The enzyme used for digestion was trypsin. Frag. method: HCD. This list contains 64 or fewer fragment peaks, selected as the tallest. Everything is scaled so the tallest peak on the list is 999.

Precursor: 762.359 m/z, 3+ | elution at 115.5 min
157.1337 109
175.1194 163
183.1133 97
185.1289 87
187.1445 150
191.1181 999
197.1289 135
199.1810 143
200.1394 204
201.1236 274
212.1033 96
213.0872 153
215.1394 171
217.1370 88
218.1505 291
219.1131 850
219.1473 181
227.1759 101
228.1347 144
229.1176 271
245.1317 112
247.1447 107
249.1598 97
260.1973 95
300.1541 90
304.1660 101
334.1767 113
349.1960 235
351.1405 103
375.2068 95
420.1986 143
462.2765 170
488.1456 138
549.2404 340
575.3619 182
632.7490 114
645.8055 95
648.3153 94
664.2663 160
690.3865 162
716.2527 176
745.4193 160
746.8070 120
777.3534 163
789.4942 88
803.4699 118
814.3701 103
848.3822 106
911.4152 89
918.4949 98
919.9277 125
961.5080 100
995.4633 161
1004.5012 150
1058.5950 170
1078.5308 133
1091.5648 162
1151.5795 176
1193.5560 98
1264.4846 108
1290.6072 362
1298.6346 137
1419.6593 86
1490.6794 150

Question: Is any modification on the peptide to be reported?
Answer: Yes. Modification list: carbamidomethylation on C12.

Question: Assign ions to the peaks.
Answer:
| m/z | ion |
|---|---|
| 157.1337 | internal AL-CO |
| 185.1289 | internal AL |
| 191.1181 | a2 |
| 199.1810 | internal LL-CO |
| 200.1394 | y2-H2O |
| 201.1236 | y2-NH3 |
| 212.1033 | internal PN |
| 213.0872 | internal DP |
| 217.1370 | internal LM-CO |
| 218.1505 | y2 |
| 219.1131 | b2 |
| 227.1759 | internal LL |
| 229.1176 | internal LD |
| 245.1317 | internal LM |
| 300.1541 | internal ALD |
| 349.1960 | y3 |
| 420.1986 | internal PNHA |
| 462.2765 | y4 |
| 488.1456 | internal PDC(cam)D |
| 549.2404 | internal PNHAE |
| 575.3619 | y5 |
| 645.8055 | y11 2+ |
| 690.3865 | y6 |
| 716.2527 | internal PDC(cam)DLD |
| 803.4699 | y7 |
| 814.3701 | y14 2+ |
| 911.4152 | y16-NH3 2+ |
| 918.4949 | y8 |
| 919.9277 | y16 2+ |
| 995.4633 | b9 |
| 1078.5308 | y9 |
| 1193.5560 | y10 |
| 1290.6072 | y11 |
| 1419.6593 | y12 |
| 1490.6794 | y13 |

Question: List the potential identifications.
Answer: FALDPNHAEPDC(cam)DLDLLMAK (99%)